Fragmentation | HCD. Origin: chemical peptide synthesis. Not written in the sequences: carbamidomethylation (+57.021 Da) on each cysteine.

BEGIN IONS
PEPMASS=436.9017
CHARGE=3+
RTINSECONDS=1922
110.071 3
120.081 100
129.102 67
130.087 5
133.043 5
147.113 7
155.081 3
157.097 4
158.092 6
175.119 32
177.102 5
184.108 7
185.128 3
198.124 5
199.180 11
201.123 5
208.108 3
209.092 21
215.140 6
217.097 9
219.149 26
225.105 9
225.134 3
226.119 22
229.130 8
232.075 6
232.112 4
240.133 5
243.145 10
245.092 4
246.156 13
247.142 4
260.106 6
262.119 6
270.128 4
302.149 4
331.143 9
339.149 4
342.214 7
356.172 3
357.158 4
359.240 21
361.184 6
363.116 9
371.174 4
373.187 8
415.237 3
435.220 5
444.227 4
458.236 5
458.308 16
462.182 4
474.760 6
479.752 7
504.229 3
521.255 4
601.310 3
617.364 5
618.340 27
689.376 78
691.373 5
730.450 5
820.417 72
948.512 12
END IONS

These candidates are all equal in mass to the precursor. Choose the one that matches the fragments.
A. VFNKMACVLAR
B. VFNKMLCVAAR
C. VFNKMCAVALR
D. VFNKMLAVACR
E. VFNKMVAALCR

It is A, VFNKMACVLAR. Compare the matched b and y ions: 11 for A, 8 for B, 9 for C, 7 for D and 7 for E.

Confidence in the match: very high
Peak annotations: {"120.081": "imm F", "689.376": "y6", "820.417": "y7", "175.119": "y1", "618.340": "y5", "219.149": "a2", "359.240": "y3", "458.308": "y4", "246.156": "y2", "948.512": "y8", "243.145": "int. NK", "331.143": "int. ACV", "363.116": "int. MAC", "373.187": "int. CVL", "229.130": "b2-H2O", "342.214": "y3-NH3", "232.075": "int. AC", "361.184": "b3", "262.119": "int. FN", "260.106": "int. CV", "158.092": "y1-NH3", "474.760": "y8^2", "133.043": "imm C(cam)", "302.149": "b5-NH3^2", "232.112": "int. CV-CO", "521.255": "int. FNKM", "247.142": "b2", "444.227": "int. ACVL", "462.182": "int. MACV", "601.310": "y5-NH3", "185.128": "int. LA"}